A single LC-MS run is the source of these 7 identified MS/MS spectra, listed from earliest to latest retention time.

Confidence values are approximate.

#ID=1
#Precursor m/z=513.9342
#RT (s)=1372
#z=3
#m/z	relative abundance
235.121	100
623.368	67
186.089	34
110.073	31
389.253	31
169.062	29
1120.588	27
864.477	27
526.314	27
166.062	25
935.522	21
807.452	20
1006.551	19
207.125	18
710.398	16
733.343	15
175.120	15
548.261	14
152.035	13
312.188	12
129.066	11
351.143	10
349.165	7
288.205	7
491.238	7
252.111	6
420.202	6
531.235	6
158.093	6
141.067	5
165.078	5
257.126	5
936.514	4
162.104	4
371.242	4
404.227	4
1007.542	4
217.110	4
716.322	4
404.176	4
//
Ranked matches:
1) GQPHNAAGPSPHTLR (confidence 0.99)
Mass error: +6.8 ppm | Residues the ladder does not order: G1-Q2, P3-H4
Interpreted peaks: imm H (110.073); AG internal (129.066); a(2) (158.093); b(2)-17 (169.062); y(1) (175.120); b(2) (186.089); PH-28 internal (207.125); PH internal (235.121); HN internal (252.111); NAA internal (257.126); y(2) (288.205); y(5)^2 (312.188); PHN internal (349.165); y(3)-18 (371.242); y(3) (389.253); y(7)^2 (404.227); b(4) (420.202); PHNAA internal (491.238); y(4) (526.314); PHNAAG internal (548.261); y(5) (623.368); y(6) (710.398); b(8)-17 (716.322); b(8) (733.343); y(7) (807.452); y(8) (864.477); y(9) (935.522); y(10) (1006.551); y(11) (1120.588)

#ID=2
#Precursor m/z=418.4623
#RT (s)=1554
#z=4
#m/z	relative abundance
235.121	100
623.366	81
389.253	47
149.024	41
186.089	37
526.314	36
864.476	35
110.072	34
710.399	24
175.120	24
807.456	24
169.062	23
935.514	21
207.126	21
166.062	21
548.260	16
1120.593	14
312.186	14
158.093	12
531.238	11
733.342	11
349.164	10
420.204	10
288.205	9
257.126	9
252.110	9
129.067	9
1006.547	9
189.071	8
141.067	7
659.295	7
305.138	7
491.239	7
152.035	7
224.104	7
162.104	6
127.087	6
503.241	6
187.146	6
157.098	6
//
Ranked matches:
1) MGQPHNAAGPSPHTLR (confidence 0.99)
Mass error: +5.6 ppm | Residues the ladder does not order: M1-G2, Q3-H5
Interpreted peaks: imm H (110.072); AG internal (129.067); y(1)-17 (158.093); y(1) (175.120); GQ internal (186.089); b(2) (189.071); PH-28 internal (207.126); PH internal (235.121); HN internal (252.110); NAA internal (257.126); y(2) (288.205); y(5)^2 (312.186); PHN internal (349.164); y(3) (389.253); GQPH internal (420.204); PHNAA internal (491.239); y(4) (526.314); PHNAAG internal (548.260); y(5) (623.366); y(6) (710.399); y(7) (807.456); y(8) (864.476); y(9) (935.514); y(10) (1006.547); y(11) (1120.593)

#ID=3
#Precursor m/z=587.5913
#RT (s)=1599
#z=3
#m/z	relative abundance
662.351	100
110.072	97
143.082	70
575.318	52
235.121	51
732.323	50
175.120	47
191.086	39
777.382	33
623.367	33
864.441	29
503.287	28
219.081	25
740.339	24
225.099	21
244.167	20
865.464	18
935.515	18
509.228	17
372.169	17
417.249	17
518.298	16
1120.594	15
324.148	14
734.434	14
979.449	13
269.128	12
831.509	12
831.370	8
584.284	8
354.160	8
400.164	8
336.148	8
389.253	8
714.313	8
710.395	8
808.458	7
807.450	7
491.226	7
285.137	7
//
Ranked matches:
1) HSFHTGN[Deamidated]DSDSGTLER (confidence 0.98)
Mass error: +7.0 ppm | Residues the ladder does not order: H1-S2, T5-N7, D8-S9, L14-E15
Interpreted peaks: imm H (110.072); y(1) (175.120); b(2) (225.099); FH internal (285.137); b(3)-18 (354.160); b(3) (372.169); y(3) (417.249); b(4) (509.228); y(4) (518.298); y(5) (575.318); y(6) (662.351); y(7) (777.382); y(9) (979.449)

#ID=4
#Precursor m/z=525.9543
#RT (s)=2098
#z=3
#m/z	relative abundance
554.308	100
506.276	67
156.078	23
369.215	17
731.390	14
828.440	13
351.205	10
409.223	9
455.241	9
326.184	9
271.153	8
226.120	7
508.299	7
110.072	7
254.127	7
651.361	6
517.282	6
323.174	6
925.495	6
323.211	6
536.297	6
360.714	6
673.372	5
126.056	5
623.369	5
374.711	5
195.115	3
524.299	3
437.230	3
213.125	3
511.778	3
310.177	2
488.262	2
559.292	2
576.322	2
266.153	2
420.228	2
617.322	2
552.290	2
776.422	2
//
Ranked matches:
1) NRPSVPPPPQPPGVH (confidence 0.99)
Mass error: +5.9 ppm | Residues the ladder does not order: N1-R2, P3-S4, P9-Q10, P12-V14
Interpreted peaks: imm H (110.072); y(1) (156.078); PP internal (195.115); PQ internal (226.120); b(2)-17 (254.127); b(2) (271.153); PPQ internal (323.174); b(6)^2 (326.184); PPGV internal (351.205); b(7)^2 (374.711); y(4) (409.223); PPPQ internal (420.228); b(4)-18 (437.230); b(4) (455.241); y(5) (506.276); y(10)^2 (511.778); PPPPQ internal (517.282); b(5)-18 (536.297); b(5) (554.308); PQPPGV internal (576.322); a(6) (623.369); b(6) (651.361); y(7) (731.390); y(8) (828.440); y(9) (925.495)

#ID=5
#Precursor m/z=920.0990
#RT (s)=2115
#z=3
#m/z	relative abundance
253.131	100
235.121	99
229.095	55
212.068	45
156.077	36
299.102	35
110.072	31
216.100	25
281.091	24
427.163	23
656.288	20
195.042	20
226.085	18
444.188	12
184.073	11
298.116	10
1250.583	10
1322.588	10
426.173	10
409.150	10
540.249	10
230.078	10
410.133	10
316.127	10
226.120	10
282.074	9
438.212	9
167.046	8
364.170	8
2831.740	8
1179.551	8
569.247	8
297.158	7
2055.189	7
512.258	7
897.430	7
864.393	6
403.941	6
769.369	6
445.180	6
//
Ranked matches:
1) NNSQIASGQNQPQAAAGSHQLSMGQPH (confidence 0.90)
Mass error: +4.1 ppm | Residues the ladder does not order: I5-H19, S22-M23, G24-Q25
Interpreted peaks: imm H (110.072); y(1) (156.077); b(2)-17 (212.068); SQ internal (216.100); QP internal (226.120); b(2) (229.095); y(2)-18 (235.121); y(2) (253.131); PQA internal (297.158); b(3)-18 (298.116); b(3)-17 (299.102); b(3) (316.127); b(4)-18 (426.173); b(4)-17 (427.163); y(4) (438.212); b(4) (444.188); b(5)-17 (540.249); y(6) (656.288); y(7) (769.369); y(8) (897.430)

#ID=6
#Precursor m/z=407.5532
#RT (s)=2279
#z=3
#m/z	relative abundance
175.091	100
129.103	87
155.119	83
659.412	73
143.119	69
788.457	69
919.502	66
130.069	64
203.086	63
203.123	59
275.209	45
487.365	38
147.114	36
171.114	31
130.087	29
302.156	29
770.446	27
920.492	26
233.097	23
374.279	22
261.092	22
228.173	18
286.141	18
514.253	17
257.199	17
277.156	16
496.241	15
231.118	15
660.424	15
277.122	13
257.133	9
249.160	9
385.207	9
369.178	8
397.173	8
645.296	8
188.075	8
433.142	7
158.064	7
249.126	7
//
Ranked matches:
1) MAVMEGDLVKK (confidence 0.99)
Mass error: +6.0 ppm | Residues the ladder does not order: M1-A2, G6-D7
Interpreted peaks: y(1)-18 (129.103); y(1)-17 (130.087); AV-28 internal (143.119); y(1) (147.114); AV internal (171.114); a(2) (175.091); b(2) (203.086); VM-28 internal (203.123); VK internal (228.173); VM internal (231.118); ME-28 internal (233.097); y(2)-18 (257.199); ME internal (261.092); y(2) (275.209); GDL internal (286.141); b(3) (302.156); y(3) (374.279); MEGD internal (433.142); y(4) (487.365); y(6) (659.412); y(7)-18 (770.446); y(7) (788.457); y(8) (919.502)

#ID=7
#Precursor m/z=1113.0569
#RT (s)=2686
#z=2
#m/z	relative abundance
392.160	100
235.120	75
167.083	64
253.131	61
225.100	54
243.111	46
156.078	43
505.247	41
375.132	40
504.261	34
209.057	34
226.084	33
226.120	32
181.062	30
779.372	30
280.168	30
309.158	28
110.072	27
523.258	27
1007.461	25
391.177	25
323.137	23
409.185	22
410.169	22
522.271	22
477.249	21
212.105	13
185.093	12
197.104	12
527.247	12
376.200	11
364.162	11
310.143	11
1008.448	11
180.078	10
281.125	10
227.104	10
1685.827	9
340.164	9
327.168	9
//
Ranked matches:
1) QNPSLPAPQTLAGGNPETAQPH (confidence 0.90)
Mass error: +5.4 ppm | Residues the ladder does not order: Q1-N2, S4-L5, P6-A12, G13-N15, P16-Q20
Interpreted peaks: imm H (110.072); y(1) (156.078); PS-18 internal (167.083); PS internal (185.093); NP internal (212.105); b(2)-18 (225.100); b(2)-17 (226.084); PQ internal (226.120); PE internal (227.104); y(2)-18 (235.120); b(2) (243.111); y(2) (253.131); PQT-18 internal (309.158); b(3)-17 (323.137); PQT internal (327.168); b(3) (340.164); y(3)-17 (364.162); b(4)-18 (409.185); b(4)-17 (410.169); b(5)-18 (522.271); b(5)-17 (523.258); PETAQ internal (527.247); y(7) (779.372); y(10) (1007.461); y(17) (1685.827)

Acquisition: The sample was obtained from Homo sapiens. Fragment ions were generated by HCD.